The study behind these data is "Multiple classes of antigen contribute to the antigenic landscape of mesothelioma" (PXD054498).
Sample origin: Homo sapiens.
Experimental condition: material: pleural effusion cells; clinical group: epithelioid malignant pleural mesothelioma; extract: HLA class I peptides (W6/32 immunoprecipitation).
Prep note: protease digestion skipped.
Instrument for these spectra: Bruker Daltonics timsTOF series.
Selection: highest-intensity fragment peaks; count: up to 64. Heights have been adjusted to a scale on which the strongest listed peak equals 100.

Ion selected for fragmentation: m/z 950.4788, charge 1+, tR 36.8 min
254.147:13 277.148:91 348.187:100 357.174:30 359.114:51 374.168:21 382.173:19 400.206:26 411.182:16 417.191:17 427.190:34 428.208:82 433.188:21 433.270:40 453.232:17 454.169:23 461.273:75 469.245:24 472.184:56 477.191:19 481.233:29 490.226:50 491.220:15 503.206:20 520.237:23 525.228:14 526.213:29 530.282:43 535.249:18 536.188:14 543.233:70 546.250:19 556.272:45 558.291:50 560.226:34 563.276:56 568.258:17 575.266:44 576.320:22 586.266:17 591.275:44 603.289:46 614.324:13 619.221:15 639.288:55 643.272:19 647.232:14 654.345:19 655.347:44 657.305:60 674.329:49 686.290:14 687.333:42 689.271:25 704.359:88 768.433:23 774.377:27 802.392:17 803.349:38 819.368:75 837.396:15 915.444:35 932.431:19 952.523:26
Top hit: YIALNEDL (confidence 70%); YLALNEDL (confidence 25%)
Neutral mass: 949.472 Da
Marked peaks (best match): 348.187 [b3+]; 277.148 [b2+]; 704.359 [b6+]; 428.208 [internal ALNE]; 819.368 [b7+]; 461.273 [b4+]; 657.305 [y6-NH3+]; 472.184 [y4-H2O+]; 359.114 [internal NED]; 558.291 [b5-NH3+]; 490.226 [y4+]; 674.329 [y6+]; 603.289 [y5+]; 687.333 [b6-NH3+]; 433.270 [a4+]; 357.174 [internal LNE]; 932.431 [prec-H2O+]; 586.266 [y5-NH3+]